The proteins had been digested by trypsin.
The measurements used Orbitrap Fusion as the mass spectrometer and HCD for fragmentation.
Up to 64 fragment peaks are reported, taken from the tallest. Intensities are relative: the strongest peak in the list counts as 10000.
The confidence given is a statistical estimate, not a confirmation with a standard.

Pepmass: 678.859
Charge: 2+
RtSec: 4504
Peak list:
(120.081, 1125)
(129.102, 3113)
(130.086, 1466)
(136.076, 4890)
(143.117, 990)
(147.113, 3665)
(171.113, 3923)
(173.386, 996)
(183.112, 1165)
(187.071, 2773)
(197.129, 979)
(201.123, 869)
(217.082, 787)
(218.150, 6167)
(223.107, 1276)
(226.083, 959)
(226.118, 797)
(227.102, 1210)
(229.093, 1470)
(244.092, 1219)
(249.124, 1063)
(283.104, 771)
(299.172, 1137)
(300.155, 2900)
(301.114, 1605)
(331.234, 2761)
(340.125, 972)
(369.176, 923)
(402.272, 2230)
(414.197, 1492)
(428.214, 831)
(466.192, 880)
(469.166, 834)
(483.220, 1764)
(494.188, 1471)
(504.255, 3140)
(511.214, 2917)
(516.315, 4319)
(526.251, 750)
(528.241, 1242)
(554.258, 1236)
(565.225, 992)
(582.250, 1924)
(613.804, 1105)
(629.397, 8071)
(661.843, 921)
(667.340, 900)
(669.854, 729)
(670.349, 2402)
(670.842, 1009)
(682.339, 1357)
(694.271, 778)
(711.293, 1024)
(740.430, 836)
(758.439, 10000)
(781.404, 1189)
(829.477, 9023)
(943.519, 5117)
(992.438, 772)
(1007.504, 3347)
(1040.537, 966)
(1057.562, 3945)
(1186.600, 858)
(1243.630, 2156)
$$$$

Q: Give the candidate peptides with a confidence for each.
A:
1) LGENNAELNALAK: almost certain, 99%

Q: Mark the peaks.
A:
129.102: y1-H2O
130.086: y1-NH3
143.117: a2
147.113: y1
171.113: b2
187.071: internal GE
201.123: y2-NH3
218.150: y2
226.083: internal EN-H2O
229.093: internal NN
244.092: internal EN
283.104: internal GEN-H2O
299.172: internal LNA
300.155: b3
301.114: internal GEN
331.234: y3
402.272: y4
414.197: b4
428.214: internal NAEL
511.214: b5-NH3
516.315: y5
528.241: b5
582.250: b6-NH3
613.804: y12-NH3 2+
629.397: y6
669.854: precursor-H2O 2+
670.349: precursor-NH3 2+
711.293: b7-NH3
740.430: y7-H2O
758.439: y7
829.477: y8
943.519: y9
1040.537: y10-NH3
1057.562: y10
1186.600: y11
1243.630: y12